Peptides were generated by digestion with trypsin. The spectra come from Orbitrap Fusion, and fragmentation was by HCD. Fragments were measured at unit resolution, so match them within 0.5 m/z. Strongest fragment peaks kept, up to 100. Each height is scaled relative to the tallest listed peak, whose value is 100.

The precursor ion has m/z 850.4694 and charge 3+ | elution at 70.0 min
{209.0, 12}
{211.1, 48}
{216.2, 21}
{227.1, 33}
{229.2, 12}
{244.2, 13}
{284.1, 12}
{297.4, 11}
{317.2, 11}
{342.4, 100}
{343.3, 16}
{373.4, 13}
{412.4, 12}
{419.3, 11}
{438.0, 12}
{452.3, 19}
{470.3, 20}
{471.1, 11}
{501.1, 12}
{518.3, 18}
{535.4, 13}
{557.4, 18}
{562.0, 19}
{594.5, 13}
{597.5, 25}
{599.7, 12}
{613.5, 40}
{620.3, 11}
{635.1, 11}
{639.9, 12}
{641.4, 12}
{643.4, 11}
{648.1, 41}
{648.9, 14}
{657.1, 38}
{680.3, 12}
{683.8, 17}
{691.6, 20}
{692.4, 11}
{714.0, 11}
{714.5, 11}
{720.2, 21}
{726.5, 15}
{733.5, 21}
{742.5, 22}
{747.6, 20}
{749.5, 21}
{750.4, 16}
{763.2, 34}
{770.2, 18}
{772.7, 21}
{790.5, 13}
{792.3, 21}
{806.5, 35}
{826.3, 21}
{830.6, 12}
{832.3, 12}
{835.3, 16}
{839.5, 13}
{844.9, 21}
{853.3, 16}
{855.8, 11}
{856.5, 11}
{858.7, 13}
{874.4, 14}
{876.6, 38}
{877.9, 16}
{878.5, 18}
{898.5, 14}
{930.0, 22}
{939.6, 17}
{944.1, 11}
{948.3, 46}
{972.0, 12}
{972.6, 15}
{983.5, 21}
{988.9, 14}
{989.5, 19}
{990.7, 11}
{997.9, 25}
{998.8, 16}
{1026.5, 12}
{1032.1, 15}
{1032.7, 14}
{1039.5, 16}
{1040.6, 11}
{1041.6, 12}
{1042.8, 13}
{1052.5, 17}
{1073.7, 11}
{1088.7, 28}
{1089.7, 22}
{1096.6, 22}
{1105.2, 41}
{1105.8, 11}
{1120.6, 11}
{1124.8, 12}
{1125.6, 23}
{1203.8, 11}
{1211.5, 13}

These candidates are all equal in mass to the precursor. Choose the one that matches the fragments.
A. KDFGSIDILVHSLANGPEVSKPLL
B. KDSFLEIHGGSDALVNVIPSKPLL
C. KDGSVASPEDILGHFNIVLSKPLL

Select A (KDFGSIDILVHSLANGPEVSKPLL). Matching b and y ions: 16 for A, 12 for B and 10 for C.

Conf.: very strong, 99%
Explained peaks: 342.4 [y3]; 470.3 [y4]; 557.4 [y5]; 939.6 [y9]; 1124.8 [y11]; 1211.5 [y23++]; 244.2 [b2]; 535.4 [b5]; 876.6 [b8]; 989.5 [b9]; 1088.7 [b10]; 613.5 [b11++]; 657.1 [b12++]; 216.2 [a2]; 227.1 [y2-H2O or b2-NH3]; 648.1 [b12-H2O++ or b6]; 1089.7 [b10 isotope]